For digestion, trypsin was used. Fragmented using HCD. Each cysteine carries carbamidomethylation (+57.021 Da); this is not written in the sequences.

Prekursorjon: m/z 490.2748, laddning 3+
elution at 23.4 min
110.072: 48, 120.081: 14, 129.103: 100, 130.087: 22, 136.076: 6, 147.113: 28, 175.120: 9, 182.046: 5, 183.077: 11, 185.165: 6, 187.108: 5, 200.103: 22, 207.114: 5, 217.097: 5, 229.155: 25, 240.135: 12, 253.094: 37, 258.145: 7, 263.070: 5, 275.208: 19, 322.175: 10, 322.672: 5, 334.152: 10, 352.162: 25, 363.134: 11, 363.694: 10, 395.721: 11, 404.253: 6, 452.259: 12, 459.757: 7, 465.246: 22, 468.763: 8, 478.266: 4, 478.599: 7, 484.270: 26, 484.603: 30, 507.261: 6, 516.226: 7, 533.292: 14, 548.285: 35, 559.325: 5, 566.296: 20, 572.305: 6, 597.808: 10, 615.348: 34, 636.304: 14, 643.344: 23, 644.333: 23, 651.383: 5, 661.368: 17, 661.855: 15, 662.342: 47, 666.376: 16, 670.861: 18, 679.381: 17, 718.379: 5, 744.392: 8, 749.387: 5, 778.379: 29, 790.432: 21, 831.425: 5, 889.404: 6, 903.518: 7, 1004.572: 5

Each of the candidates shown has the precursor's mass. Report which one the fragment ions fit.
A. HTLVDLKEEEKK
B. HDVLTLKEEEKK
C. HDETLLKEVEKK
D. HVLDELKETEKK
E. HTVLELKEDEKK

B - HDVLTLKEEEKK.

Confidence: 0.99
Assigned peaks:
imm H	110.07
y1-H2O	129.10
y1-NH3	130.09
y1	147.11
b2	253.09
y4-H2O++	258.15
y2	275.21
b3-H2O	334.15
b3	352.16
y6++	395.72
y3	404.25
y7++	452.26
b8-H2O++	459.76
b4	465.25
b8++	468.76
precursor-H2O+++	484.27
precursor-NH3+++	484.60
y4	533.29
b5-H2O	548.29
y9++	559.33
b5	566.30
b10++	597.81
y5-H2O	644.33
a6	651.38
b6-H2O	661.37
b11++	661.86
y5	662.34
y11++	666.38
b6	679.38
y6	790.43
y7	903.52
y8	1004.57